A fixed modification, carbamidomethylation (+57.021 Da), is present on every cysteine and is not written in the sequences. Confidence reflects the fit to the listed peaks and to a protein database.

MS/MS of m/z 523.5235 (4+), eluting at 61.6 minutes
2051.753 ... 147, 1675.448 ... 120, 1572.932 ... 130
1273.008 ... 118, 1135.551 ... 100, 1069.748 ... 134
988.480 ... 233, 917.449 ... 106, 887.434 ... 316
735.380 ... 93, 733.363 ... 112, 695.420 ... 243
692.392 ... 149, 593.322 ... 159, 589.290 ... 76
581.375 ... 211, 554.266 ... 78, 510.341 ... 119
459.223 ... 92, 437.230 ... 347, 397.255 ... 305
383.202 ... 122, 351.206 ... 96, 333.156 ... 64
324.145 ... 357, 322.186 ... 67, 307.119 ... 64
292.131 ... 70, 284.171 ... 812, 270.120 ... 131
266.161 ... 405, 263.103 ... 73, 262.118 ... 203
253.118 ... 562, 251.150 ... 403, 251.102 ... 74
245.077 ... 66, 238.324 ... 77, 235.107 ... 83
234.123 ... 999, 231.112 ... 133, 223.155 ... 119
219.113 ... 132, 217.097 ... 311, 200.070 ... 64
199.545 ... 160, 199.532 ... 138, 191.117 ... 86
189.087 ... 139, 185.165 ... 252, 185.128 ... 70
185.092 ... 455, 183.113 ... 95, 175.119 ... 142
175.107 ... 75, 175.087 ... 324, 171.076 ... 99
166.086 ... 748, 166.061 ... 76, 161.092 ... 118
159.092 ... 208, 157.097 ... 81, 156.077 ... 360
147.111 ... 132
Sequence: NFTTSWRDGLAFNALIHK, probability 90%
Modified residues: none; Molecular formula: C96H143N27O26; Precursor mass error: -2.3 ppm; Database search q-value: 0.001; Residues the ladder does not order: N1-F2, T3-F12
Interpreted peaks:
2051.753 ... 147 = ?, 1675.448 ... 120 = ?, 1572.932 ... 130 = ?
1273.008 ... 118 = ?, 1135.551 ... 100 = ?, 1069.748 ... 134 = ?
988.480 ... 233 = ?, 917.449 ... 106 = ?, 887.434 ... 316 = ?
735.380 ... 93 = ?, 733.363 ... 112 = ?, 695.420 ... 243 = y6+
692.392 ... 149 = ?, 593.322 ... 159 = ?, 589.290 ... 76 = ?
581.375 ... 211 = y5+, 554.266 ... 78 = ?, 510.341 ... 119 = y4+
459.223 ... 92 = ?, 437.230 ... 347 = ?, 397.255 ... 305 = y3+
383.202 ... 122 = ?, 351.206 ... 96 = ?, 333.156 ... 64 = int AFN
324.145 ... 357 = ?, 322.186 ... 67 = ?, 307.119 ... 64 = ?
292.131 ... 70 = ?, 284.171 ... 812 = y2+, 270.120 ... 131 = ?
266.161 ... 405 = y2-H2O+, 263.103 ... 73 = ?, 262.118 ... 203 = b2+
253.118 ... 562 = ?, 251.150 ... 403 = ?, 251.102 ... 74 = ?
245.077 ... 66 = ?, 238.324 ... 77 = ?, 235.107 ... 83 = ?
234.123 ... 999 = a2+, 231.112 ... 133 = ?, 223.155 ... 119 = ?
219.113 ... 132 = ?, 217.097 ... 311 = ?, 200.070 ... 64 = ?
199.545 ... 160 = ?, 199.532 ... 138 = ?, 191.117 ... 86 = ?
189.087 ... 139 = ?, 185.165 ... 252 = ?, 185.128 ... 70 = ?
185.092 ... 455 = ?, 183.113 ... 95 = ?, 175.119 ... 142 = ?
175.107 ... 75 = ?, 175.087 ... 324 = ?, 171.076 ... 99 = ?
166.086 ... 748 = ?, 166.061 ... 76 = ?, 161.092 ... 118 = ?
159.092 ... 208 = imm W, 157.097 ... 81 = ?, 156.077 ... 360 = ?
147.111 ... 132 = y1+

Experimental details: This one is from Schistosoma mansoni. Recorded for this sample: material: esophageal fragment; time: adult, 45 days after mouse infection. Peptides were produced with trypsin as the protease.